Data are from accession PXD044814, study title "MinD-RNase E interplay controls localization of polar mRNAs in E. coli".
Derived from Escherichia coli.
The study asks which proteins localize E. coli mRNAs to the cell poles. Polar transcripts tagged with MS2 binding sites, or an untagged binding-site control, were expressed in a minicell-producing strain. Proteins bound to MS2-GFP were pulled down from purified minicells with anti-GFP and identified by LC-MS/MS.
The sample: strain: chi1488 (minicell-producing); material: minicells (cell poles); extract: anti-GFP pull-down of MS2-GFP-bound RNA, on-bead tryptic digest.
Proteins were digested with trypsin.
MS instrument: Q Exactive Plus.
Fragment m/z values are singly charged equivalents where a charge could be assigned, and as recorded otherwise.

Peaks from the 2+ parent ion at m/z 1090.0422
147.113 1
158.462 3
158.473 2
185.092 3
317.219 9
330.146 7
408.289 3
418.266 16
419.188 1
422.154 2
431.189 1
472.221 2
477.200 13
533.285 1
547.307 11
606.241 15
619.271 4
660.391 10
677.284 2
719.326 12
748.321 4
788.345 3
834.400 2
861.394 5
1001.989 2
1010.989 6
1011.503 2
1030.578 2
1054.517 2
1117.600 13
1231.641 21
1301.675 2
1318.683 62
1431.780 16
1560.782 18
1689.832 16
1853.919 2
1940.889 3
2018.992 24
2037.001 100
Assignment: AAPSYEELSNSQELLETGIK (0.99)
Modified residues: none | Elemental formula: C94H151N23O36 | Precursor error: +0.3 ppm | Intensity explained: 91% | Precursor neutral mass: 2178.070 Da
Peak labels:
ion	m/z
y1	147.113
internal-PS	185.092
y3	317.219
y4	418.266
internal-APSY	419.188
internal-YEE	422.154
b5-H2O	472.221
internal-PSYE	477.200
y5	547.307
internal-PSYEE	606.241
b6	619.271
y6	660.391
internal-PSYEEL	719.326
b7	748.321
b8	861.394
y9	1030.578
y19++	1054.517
y10	1117.600
y11	1231.641
y12-NH3	1301.675
y12	1318.683
y13	1431.780
y14	1560.782
y15	1689.832
y18-H2O	2018.992
y18	2037.001